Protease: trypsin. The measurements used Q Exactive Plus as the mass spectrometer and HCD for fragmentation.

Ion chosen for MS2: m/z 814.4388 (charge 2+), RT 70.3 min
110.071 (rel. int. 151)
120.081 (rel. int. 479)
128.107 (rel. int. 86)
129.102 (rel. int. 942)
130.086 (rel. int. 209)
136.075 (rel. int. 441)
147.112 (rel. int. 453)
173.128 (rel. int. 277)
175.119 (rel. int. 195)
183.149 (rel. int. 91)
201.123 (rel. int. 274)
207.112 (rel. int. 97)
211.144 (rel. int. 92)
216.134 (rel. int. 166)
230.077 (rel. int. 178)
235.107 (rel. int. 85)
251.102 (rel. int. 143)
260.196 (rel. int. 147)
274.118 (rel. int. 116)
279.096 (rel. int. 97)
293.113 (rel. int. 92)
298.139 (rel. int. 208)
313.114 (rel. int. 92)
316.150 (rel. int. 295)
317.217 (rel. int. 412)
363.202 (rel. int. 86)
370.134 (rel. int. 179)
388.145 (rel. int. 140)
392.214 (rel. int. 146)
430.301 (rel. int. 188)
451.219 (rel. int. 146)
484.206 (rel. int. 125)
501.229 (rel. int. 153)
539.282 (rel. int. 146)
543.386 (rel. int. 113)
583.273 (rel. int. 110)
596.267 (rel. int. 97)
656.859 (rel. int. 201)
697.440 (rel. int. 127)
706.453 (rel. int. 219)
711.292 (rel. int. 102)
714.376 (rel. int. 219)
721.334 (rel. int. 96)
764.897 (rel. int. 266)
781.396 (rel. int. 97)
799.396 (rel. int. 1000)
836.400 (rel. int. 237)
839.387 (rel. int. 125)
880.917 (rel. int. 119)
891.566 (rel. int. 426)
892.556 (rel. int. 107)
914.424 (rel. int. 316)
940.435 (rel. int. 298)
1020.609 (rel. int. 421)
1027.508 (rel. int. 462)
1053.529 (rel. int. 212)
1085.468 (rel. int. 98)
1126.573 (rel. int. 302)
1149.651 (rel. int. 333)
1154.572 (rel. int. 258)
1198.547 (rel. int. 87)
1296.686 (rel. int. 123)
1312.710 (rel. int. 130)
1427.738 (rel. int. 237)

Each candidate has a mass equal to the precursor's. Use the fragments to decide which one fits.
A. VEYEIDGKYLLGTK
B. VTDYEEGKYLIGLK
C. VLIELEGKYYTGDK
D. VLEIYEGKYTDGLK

B fits best.

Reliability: good, 90%
Explained peaks:
129.102  y1-H2O
130.086  y1-NH3
136.075  Imm-Y
147.112  y1
173.128  a2
201.123  b2
251.102  int DY-CO
260.196  y2
279.096  int DY
293.113  int YE
298.139  b3-H2O
316.150  b3
317.217  y3
430.301  y4
543.386  y5
656.859  y11++
706.453  y6
714.376  y12++
764.897  y13++
891.566  y8
1020.609  y9
1085.468  b9
1149.651  y10
1198.547  b10
1312.710  y11
1427.738  y12